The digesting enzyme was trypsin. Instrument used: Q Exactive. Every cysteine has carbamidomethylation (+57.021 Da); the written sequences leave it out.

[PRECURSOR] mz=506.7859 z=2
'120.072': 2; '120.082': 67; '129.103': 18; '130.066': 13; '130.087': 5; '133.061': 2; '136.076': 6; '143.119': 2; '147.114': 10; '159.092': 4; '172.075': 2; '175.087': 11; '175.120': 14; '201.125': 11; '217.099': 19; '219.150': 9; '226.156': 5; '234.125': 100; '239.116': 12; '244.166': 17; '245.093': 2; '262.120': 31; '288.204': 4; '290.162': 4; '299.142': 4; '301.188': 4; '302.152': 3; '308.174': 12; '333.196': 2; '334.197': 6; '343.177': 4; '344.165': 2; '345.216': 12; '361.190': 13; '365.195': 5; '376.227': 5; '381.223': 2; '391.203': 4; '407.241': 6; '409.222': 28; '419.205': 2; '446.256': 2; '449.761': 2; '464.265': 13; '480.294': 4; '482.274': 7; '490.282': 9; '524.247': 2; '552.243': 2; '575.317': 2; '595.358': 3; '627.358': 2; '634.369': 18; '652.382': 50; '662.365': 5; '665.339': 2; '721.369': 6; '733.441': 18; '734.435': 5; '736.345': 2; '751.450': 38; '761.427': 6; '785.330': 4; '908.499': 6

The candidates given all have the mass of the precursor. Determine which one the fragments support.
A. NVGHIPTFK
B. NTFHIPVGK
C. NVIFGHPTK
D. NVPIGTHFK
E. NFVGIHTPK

E: NFVGIHTPK.

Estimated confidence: 99%
Marked peaks:
| m/z | ion |
|---|---|
| 120.08 | immonium F |
| 129.10 | y1-H2O |
| 130.09 | y1-NH3 |
| 147.11 | y1 |
| 226.16 | y2-H2O |
| 234.13 | a2 |
| 239.12 | internal-HT |
| 244.17 | y2 |
| 245.09 | b2-NH3 |
| 262.12 | b2 |
| 308.17 | internal-GIH |
| 333.20 | a3 |
| 343.18 | b3-H2O |
| 344.17 | b3-NH3 |
| 345.22 | y3 |
| 361.19 | b3 |
| 376.23 | y7++ |
| 407.24 | internal-VGIH |
| 409.22 | internal-GIHT |
| 449.76 | y8++ |
| 464.27 | y4-H2O |
| 482.27 | y4 |
| 595.36 | y5 |
| 634.37 | y6-H2O |
| 652.38 | y6 |
| 733.44 | y7-H2O |
| 734.44 | y7-NH3 |
| 751.45 | y7 |